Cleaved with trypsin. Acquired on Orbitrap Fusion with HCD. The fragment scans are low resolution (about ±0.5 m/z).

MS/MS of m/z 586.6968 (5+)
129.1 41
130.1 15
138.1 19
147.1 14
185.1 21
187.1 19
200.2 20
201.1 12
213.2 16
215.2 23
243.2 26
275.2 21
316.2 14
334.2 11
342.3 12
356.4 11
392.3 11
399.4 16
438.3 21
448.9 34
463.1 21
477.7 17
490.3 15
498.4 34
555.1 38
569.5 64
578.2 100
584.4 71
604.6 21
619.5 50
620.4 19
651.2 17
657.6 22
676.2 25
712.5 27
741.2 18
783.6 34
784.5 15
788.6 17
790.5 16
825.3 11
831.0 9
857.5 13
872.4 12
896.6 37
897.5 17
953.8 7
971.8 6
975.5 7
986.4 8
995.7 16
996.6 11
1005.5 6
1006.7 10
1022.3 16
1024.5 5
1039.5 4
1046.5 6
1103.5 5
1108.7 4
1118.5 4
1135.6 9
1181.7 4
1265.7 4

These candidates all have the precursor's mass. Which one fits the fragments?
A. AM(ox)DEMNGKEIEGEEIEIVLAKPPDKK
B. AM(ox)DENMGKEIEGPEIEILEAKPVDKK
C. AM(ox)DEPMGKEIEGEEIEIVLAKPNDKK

It's A: AM(ox)DEMNGKEIEGEEIEIVLAKPPDKK.

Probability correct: 98%
Fragment assignments:
129.1	y1-18
147.1	y1
275.2	y2
316.2	b3-18
334.2	b3
392.3	y7^2
448.9	y8^2
463.1	b4
498.4	y9^2
555.1	y10^2
584.4	y5
619.5	y11^2
676.2	y12^2
712.5	y6
783.6	y7
784.5	y7 13C
790.5	b14^2
896.6	y8
897.5	y8 13C
953.8	y25^3
995.7	y9
996.6	y9 13C
1005.5	b9-17
1022.3	b9
1108.7	y10
1118.5	b10-17
1135.6	b10